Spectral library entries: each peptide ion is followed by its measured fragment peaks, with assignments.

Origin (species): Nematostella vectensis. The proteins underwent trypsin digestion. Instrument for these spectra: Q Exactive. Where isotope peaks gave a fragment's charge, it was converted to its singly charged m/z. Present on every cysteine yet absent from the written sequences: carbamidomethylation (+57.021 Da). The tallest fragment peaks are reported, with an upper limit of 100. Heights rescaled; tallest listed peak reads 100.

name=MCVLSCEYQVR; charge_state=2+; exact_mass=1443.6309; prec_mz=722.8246
Ion m/z	Height	annotation
102.055	7.5	Imm-E
104.053	26.7	Imm-M
110.072	40.5
119.050	5.7
120.081	48.2
124.027	5.8
129.102	41.5
130.086	6.9
133.043	11.0	Imm-C(cam)
134.803	6.5
136.076	36.3	Imm-Y
138.742	6.0
141.102	5.8
142.615	6.3
147.113	28.9
149.074	43.0
159.091	7.2
169.098	6.8
171.094	6.5
175.119	30.6	y1
185.129	8.7
186.089	6.5
192.605	5.8
199.108	7.0
199.180	10.7
201.069	11.2
204.134	7.4
207.077	10.6
213.743	5.9
222.089	8.5
227.102	12.2
234.122	7.0
235.116	6.7
239.114	31.4
242.147	7.3
260.107	9.1
268.166	8.2
275.052	8.3
284.088	7.5
288.205	6.9
291.055	6.5
292.078	76.1	b2
300.137	37.3
305.183	45.1
306.146	51.0
342.129	10.1
389.184	6.4
391.146	39.9	b3
418.265	34.1
419.229	32.5
513.271	8.6
517.335	14.3
531.278	76.7
551.746	6.8
565.310	10.4	y4
578.273	9.1
586.786	8.3
679.375	6.5
680.397	35.8
694.354	8.5	y5
705.391	7.1
714.353	8.3
792.314	10.0
801.328	8.5
819.384	6.8
836.357	8.1
854.385	14.7	y6
863.452	38.2
941.416	96.4	y7
970.505	8.5
981.684	7.4
1011.500	7.9
1054.490	100.0	y8
1153.559	83.7	y9
END
Est. probability: 0.99